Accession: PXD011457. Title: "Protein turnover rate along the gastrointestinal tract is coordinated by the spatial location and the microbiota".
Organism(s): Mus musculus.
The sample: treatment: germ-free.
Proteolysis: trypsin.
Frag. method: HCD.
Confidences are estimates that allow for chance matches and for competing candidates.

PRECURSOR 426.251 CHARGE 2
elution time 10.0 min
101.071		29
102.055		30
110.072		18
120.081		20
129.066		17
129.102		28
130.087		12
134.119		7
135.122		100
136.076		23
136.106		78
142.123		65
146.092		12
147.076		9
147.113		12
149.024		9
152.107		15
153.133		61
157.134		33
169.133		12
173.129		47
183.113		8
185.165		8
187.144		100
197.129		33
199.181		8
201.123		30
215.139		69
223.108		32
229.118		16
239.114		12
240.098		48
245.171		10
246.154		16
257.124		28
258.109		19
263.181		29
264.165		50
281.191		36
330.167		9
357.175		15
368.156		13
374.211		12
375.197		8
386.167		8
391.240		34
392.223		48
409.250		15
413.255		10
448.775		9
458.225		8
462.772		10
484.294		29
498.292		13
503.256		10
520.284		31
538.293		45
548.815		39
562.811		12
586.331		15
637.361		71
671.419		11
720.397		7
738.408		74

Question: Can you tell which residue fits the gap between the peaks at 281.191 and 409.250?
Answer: Here the gap is 128.059, a match for glutamine (Q) with its residue mass of 128.059.

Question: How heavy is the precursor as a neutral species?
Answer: 850.487 Da, found by subtracting 1.00728 from the m/z and multiplying the difference by 2.

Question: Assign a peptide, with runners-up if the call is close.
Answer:
#1 ITVEQQK[+6.0201]	99%

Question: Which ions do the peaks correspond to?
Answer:
mz,ion
101.071,immonium Q
102.055,immonium E
135.122,y1-H2O
136.106,y1-NH3
153.133,y1
173.129,internal TV-CO
183.113,internal TV-H2O
187.144,a2
197.129,b2-H2O
201.123,internal TV
215.139,b2
229.118,internal VE
240.098,internal EQ-H2O
257.124,internal QQ
258.109,internal EQ
263.181,y2-H2O
264.165,y2-NH3
281.191,y2
330.167,internal TVE
357.175,internal VEQ
368.156,internal EQQ-H2O
386.167,internal EQQ
391.240,y3-H2O
392.223,y3-NH3
409.250,y3
458.225,internal TVEQ
520.284,y4-H2O
538.293,y4
637.361,y5
720.397,y6-H2O
738.408,y6

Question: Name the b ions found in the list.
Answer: b2.

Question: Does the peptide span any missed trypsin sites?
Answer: None were missed.